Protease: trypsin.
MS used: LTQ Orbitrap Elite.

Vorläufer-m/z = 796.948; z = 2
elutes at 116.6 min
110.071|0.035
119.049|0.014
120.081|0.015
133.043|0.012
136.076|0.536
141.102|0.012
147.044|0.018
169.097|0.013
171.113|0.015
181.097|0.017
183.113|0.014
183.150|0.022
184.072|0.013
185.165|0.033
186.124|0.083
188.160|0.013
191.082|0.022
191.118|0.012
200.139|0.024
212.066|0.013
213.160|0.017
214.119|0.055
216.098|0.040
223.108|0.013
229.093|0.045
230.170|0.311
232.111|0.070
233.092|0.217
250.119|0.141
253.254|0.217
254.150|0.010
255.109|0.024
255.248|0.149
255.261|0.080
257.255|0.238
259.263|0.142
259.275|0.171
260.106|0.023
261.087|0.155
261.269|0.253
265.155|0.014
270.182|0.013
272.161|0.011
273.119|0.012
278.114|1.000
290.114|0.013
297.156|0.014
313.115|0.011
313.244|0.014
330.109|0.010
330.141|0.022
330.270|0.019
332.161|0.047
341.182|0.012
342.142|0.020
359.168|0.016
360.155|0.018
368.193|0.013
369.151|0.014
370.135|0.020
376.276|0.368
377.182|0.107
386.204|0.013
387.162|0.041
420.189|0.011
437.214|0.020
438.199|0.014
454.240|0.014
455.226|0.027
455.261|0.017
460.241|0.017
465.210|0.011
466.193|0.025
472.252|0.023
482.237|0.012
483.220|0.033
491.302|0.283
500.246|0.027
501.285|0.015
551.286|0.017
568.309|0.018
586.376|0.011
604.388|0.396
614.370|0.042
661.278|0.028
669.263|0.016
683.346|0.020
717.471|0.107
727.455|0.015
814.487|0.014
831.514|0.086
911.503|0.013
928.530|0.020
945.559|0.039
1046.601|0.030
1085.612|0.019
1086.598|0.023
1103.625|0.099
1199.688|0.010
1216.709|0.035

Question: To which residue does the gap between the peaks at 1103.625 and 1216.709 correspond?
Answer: The step is 113.084; leucine or isoleucine (L/I) has residue mass 113.084 and matches it.

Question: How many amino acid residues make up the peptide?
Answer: 12 amino acid residues.

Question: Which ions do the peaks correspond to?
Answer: {"278.114": "b2", "136.076": "immonium Y", "604.388": "y3", "376.276": "y1", "230.170": "intact tag", "491.302": "y2", "261.087": "b2-NH3", "250.119": "a2", "377.182": "b3", "717.471": "y4", "1103.625": "y8", "831.514": "y5", "186.124": "int NV-CO", "214.119": "int NV", "229.093": "int NN", "387.162": "int GTNN", "216.098": "int TN", "945.559": "y6", "1216.709": "y9", "185.165": "int VL-CO", "1046.601": "y7", "255.109": "int GTN-H2O", "1086.598": "y8-NH3", "472.252": "b4-H2O", "260.106": "b2-H2O", "330.141": "int TNN", "928.530": "y6-NH3", "1085.612": "y8-H2O", "360.155": "b3-NH3", "213.160": "int VL", "455.261": "int NNII", "359.168": "b3-H2O", "171.113": "int LG", "814.487": "y5-NH3", "270.182": "int VLG", "386.204": "int LGTN", "273.119": "int GTN", "272.161": "int LGT", "586.376": "y3-H2O", "1199.688": "y9-NH3", "254.150": "int LGT-H2O"}

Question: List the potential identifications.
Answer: {"YNVLGTNNIIDK[TMT6plex]": "99%"}

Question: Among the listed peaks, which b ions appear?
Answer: b2 and b3.